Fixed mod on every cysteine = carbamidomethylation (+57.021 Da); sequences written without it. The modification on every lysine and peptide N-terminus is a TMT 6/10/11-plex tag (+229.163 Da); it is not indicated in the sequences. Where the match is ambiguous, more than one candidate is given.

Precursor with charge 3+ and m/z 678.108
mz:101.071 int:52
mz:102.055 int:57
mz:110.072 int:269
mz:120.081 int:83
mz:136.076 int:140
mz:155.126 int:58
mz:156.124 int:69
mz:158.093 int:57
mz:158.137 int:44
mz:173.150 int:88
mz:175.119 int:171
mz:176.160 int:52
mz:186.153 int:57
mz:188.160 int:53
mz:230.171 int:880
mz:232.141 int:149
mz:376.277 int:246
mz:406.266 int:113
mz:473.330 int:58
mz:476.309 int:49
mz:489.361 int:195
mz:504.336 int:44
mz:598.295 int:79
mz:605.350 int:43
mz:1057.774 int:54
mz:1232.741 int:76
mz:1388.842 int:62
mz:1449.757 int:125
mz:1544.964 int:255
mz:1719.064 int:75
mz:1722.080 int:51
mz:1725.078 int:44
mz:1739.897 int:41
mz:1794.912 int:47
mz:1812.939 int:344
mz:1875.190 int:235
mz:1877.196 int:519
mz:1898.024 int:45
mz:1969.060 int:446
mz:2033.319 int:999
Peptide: KLKAWNDIK - 90%
PTMs: only the fixed ones | Explained intensity: 21% | Backbone bonds with an ion: 3 of 8 | Order not fixed by the main ion series: K1-K3, A4-D7
Assigned peaks: 230.17 is whole tag | 376.28 is y1 | 489.36 is y2 | 1057.77 is b3

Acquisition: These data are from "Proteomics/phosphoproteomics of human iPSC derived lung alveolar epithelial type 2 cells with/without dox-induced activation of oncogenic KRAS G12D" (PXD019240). The sample comes from Homo sapiens. The protease here was trypsin. For these measurements the instrument was Q Exactive HF-X. These are deconvoluted peaks, so an ion of higher charge, the precursor included, can appear at its 1+ m/z.